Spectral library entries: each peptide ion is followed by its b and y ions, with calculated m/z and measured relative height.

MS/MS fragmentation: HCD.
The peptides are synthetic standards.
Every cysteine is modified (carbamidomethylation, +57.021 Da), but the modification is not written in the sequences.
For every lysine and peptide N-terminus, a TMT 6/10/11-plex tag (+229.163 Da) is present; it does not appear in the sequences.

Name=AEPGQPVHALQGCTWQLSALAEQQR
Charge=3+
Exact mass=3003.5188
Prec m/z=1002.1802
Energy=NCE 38
ProductMz int [%]   label
175.119   12        y(1)
301.207   13        b(1)
303.178   4         y(2)
430.250   56        b(2)
431.236   19        y(3)
523.285   84        b(8) 2+
527.303   2         b(3)
558.804   61        b(9) 2+
560.279   8         y(4)
584.324   16        b(4)
615.346   20        b(10) 2+
631.316   16        y(5)
679.375   15        b(11) 2+
707.886   6         b(12) 2+
712.383   100       b(5)
744.400   11        y(6)
787.901   5         b(13) 2+
809.435   10        b(6)
815.437   12        y(7)
838.425   4         b(14) 2+
902.469   28        y(8)
908.504   65        b(7)
931.464   3         b(15) 2+
995.494   3         b(16) 2+
1015.553  22        y(9)
1045.563  10        b(8)
1049.018  1         y(18) 2+
1116.600  5         b(9)
1143.612  14        y(10)
1147.079  1         y(20) 2+
1229.684  3         b(10)
1329.691  10        y(11)
1357.743  1         b(11)
1430.739  6         y(12)
1590.769  3         y(13)
1647.791  9         y(14)
1775.849  3         y(15)
1888.933  2         y(16)

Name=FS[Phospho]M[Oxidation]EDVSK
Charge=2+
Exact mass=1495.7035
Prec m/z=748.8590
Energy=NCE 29
ProductMz int [%]   label
376.276   34        y(1)
377.239   56        b(1)
463.308   47        y(2)
544.237   25        b(2)
562.376   100       y(3)
806.446   20        y(5)
820.315   8         b(4)
935.342   13        b(5)
953.481   20        y(6)
1034.410  5         b(6)
1120.479  4         y(7)

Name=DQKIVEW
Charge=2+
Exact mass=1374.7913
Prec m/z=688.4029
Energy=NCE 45
ProductMz int [%]   label
205.097   9         y(1)
345.197   100       b(1)
472.302   75        b(4) 2+
473.256   51        b(2)
521.837   39        b(5) 2+
586.358   19        b(6) 2+
830.514   9         b(3)
903.550   3         y(5)
943.598   6         b(4)
1031.609  8         y(6)

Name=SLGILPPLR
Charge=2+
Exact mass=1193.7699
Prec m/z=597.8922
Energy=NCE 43
ProductMz int [%]   label
175.119   100       y(1)
288.203   4         y(2)
317.202   45        b(1)
385.256   9         y(3)
430.286   15        b(2)
482.309   48        y(4)
487.308   74        b(3)
595.393   10        y(5)
600.392   89        b(4)
708.477   3         y(6)
713.476   52        b(5)
765.498   13        y(7)
810.529   2         b(6)
878.582   9         y(8)

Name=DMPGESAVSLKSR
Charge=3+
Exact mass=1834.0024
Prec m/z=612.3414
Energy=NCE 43
ProductMz int [%]   label
175.119   30        y(1)
262.151   8         y(2)
310.208   2         y(3) 2+
345.197   100       b(1)
366.750   4         y(4) 2+
410.266   5         y(5) 2+
476.238   58        b(2)
495.319   3         y(7) 2+
538.835   13        y(8) 2+
573.290   4         b(3)
603.356   4         y(9) 2+
619.409   5         y(3)
630.312   24        b(4)
631.867   5         y(10) 2+
680.393   39        y(11) 2+
732.493   4         y(4)
745.914   8         y(12) 2+
759.354   24        b(5)
787.437   3         b(11) 2+
819.525   17        y(5)
830.953   5         b(12) 2+
846.386   19        b(6)
917.424   13        b(7)
918.593   9         y(6)
989.630   4         y(7)
1016.492  2         b(8)
1076.662  8         y(8)
1262.727  5         y(10)
1359.779  5         y(11)

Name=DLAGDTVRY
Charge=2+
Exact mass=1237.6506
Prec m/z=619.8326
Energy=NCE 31
ProductMz int [%]   label
182.081   3         y(1)
345.197   9         b(1)
437.251   2         y(3)
458.281   5         b(2)
529.296   12        b(8) 2+
538.298   100       y(4)
586.340   4         b(4)
701.367   34        b(5)
710.347   2         y(6)
781.384   6         y(7)
802.414   12        b(6)
894.468   13        y(8)
901.483   6         b(7)

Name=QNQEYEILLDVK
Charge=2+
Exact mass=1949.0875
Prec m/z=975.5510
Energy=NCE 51
ProductMz int [%]   label
358.229   100       b(1)
376.276   51        y(1)
472.272   66        b(2)
475.344   36        y(2)
590.371   6         y(3)
600.330   57        b(3)
729.373   76        b(4)
892.436   23        b(5)
1021.479  21        b(6)